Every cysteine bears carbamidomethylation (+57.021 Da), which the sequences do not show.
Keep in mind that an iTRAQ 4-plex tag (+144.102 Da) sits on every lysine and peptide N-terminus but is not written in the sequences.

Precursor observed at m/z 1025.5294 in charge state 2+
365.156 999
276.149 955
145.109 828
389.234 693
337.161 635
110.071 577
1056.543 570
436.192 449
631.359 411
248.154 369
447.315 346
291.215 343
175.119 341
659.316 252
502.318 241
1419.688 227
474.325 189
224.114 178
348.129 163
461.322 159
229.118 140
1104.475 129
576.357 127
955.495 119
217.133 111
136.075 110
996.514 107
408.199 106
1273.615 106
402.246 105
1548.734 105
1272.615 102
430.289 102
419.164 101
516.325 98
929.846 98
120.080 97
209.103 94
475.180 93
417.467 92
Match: MLLEFTDTSYEEKR, probable, 90%
Calculated mass: 2049.0332 Da; Explained intensity: 56%; Bond coverage: 10 of 13; Protein: Glutathione S-transferase Mu 5 (Gstm5, P48774); Location: 22-35; Protein's organism: Mus musculus; Measured neutral mass: 2049.044 Da
Peaks accounted for: 175.12 is y1, 447.32 is y2, 576.36 is y3, 955.50 is y6, 1056.54 is y7, 1272.62 is y9, 1419.69 is y10, 1548.73 is y11, 276.15 is b1, 389.23 is b2, 502.32 is b3, 631.36 is b4, 430.29 is y2-NH3, 248.15 is a1, 474.33 is a3, 402.25 is internal EK, 120.08 is imm. F, 136.08 is imm. Y, 145.11 is intact tag, 1273.62 is y9 M+1

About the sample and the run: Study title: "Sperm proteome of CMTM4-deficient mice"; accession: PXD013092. Source species: Mus musculus. Conditions of this sample: material: sperm; itraq mix: Cmtm4 knockout and wild type. The digest was prepared with trypsin. Run on Q Exactive.